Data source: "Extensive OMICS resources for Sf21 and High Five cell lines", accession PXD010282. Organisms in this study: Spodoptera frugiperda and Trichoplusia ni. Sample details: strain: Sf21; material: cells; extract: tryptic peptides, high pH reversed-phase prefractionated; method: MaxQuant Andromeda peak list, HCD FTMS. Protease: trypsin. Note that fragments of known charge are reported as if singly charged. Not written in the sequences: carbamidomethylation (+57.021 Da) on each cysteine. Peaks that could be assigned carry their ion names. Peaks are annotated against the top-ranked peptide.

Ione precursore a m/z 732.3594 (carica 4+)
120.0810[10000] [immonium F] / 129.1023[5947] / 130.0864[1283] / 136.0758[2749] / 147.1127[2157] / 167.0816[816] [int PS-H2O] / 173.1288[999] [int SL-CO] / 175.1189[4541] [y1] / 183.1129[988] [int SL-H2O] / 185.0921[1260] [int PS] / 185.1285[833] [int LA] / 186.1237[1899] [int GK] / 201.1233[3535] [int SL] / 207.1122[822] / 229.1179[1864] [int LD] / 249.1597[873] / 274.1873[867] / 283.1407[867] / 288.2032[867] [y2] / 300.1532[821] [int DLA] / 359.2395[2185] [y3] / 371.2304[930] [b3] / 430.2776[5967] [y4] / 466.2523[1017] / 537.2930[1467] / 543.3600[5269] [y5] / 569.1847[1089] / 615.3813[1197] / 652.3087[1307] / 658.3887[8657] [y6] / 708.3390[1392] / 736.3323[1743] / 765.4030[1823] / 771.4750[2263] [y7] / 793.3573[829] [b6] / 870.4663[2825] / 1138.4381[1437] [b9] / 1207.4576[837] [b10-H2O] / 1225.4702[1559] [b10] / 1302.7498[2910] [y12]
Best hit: KLECFDDDDSVDGKPSLSFLDLAAIR
Est. probability: 90%
Modifications: only the fixed ones | Molecular formula: C127H200N32O45S | Monoisotopic mass: 2925.4066 Da | Error: +0.6 ppm | Bond coverage: 12 of 25 | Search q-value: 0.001 | From protein: Protein TANC2 isoform X3 (LOC118276042, A0A9R0DEA7) | Position in protein: 5-30 | Taxon: Spodoptera frugiperda